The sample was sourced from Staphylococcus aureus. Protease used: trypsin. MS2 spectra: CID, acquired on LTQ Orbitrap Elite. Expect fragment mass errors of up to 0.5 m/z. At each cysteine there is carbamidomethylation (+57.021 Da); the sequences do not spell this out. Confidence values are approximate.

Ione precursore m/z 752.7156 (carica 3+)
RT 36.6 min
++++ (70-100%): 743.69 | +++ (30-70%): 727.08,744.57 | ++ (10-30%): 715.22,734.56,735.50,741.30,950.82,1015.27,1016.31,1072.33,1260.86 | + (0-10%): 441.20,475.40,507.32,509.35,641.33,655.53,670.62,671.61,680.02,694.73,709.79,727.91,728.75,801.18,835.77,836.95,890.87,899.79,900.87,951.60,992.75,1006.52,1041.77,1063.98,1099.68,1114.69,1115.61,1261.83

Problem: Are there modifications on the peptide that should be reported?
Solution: No, none to report.

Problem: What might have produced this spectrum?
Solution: INETESEKLLSLEDTLHER [secure]

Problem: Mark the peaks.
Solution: 655.53: y5, 715.22: y18^3, 727.08: y12^2, 743.69: b13^2, 835.77: y14^2, 950.82: y16^2, 1015.27: y17^2, 1041.77: b18^2, 1072.33: y18^2, 1099.68: y9

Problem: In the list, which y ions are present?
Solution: y5, y9, y12, y14, y16, y17 and y18.